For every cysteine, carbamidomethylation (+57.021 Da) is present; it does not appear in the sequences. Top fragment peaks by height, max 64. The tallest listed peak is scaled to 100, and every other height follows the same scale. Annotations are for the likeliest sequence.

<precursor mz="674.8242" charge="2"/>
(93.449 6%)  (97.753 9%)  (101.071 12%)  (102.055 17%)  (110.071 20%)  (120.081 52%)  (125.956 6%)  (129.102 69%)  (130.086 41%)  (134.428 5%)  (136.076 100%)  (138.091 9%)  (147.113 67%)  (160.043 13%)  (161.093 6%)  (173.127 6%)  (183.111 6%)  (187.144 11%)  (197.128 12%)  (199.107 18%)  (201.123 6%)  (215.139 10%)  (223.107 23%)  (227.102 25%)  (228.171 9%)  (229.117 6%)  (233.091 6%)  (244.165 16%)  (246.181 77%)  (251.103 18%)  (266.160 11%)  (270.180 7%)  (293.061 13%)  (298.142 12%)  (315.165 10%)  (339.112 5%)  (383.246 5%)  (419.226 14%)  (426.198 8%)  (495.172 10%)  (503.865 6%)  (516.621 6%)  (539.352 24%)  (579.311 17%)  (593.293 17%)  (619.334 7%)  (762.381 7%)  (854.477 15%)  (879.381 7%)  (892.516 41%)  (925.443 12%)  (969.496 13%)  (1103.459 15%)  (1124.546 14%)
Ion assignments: Imm-Y 136.076; y2 246.181; y1-18 129.102; y1 147.113; Imm-F 120.081; y1-17 130.086; a2 223.107; b2 251.103; y10^2 593.293; Imm-E 102.055; y5 579.311; y7 854.477; b9 1103.459; y7-17^2 419.226; y8 969.496; b4 495.172; y2-18 228.171; b2-18 233.091
Suggested sequence: YSEDFKAFDVK - very strong, 99%
Mods: none
Molecular formula: C63H89N13O20
Theoretical neutral mass: 1347.6347 Da
Precursor mass error: -0.6 ppm
Intensity explained: 59%
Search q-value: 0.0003
Protein match: Predicted metalloprotease, contains C-terminal PDZ domain (SAMN05444388_105107, A0A1M5NS18)
Location: 77-87
Stretches of unproven order: F5-K6, A7-D9

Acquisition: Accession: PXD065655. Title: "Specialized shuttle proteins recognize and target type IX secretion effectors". Sample: Flavobacterium johnsoniae. Experimental condition: strain: CJ1827 (streptomycin-resistant derivative of ATCC 17061); material: cell lysate; medium: Casitone Yeast Extract (CYE); extract: anti-GFP co-immunoprecipitation after DSSO cross-linking. Cleavage enzyme: trypsin. Measurements were performed with Q Exactive Plus as the instrument. Peaks come from MaxQuant's processed lists, in which most multiply charged fragments are given as 1+.